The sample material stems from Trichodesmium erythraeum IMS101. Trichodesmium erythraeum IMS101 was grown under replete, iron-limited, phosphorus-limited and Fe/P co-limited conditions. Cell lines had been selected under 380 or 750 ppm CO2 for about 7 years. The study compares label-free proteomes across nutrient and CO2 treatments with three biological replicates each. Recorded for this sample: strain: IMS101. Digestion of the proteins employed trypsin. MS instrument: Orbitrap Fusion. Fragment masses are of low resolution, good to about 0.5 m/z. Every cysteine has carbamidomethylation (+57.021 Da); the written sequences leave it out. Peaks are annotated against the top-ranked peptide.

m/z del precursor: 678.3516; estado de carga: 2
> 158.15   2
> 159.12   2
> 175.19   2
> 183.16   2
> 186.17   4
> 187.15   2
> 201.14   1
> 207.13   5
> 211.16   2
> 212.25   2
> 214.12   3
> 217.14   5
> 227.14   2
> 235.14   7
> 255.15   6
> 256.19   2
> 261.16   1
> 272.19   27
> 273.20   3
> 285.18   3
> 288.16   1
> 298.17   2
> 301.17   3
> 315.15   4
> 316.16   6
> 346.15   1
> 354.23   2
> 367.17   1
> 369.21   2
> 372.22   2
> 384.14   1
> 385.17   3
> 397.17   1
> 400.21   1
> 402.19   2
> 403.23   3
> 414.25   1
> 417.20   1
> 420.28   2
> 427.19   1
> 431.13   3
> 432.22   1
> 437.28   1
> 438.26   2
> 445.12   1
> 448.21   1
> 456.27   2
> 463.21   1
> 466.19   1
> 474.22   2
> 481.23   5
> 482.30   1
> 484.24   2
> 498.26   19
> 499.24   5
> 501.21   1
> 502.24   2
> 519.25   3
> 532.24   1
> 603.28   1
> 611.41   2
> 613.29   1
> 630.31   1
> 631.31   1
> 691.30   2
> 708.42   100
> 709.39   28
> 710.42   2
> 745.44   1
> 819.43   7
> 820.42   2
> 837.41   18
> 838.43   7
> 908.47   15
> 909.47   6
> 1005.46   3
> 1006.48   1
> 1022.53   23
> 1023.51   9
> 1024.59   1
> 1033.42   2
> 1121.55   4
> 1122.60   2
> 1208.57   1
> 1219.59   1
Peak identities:
272.19	y2 +PR
498.26	y4 +PE
611.41	y5 +I
708.42	y6 +P
837.41	y7 +E
908.47	y8 +A
1022.53	y9 +N
1121.55	y10 +V
235.14	b2 +FS
519.25	b5 +VNA
255.15	y2-NH3
481.23	y4-NH3
819.43	y7-H2O
1005.46	y9-NH3
217.14	b2-H2O
316.16	b3-H2O
431.13	b4-NH3
502.24	b5-NH3
207.13	a2
432.22	b4-NH3 iso1
482.30	y4-NH3 iso1
499.24	y4 iso1
709.39	y6 iso1
838.43	y7 iso1
909.47	y8 iso1
1006.48	y9-NH3 iso1
1023.51	y9 iso1
1122.60	y10 iso1
First choice: FSVNAEPIPEPR - near certain, 99%
Mods: none
Calculated monoisotopic mass: 1354.6881 Da
Mass error: +0.4 ppm
Bond coverage: 8 of 11
Neutral mass: 1354.689 Da
Residues the ladder does not order: F1-S2, P9-E10, P11-R12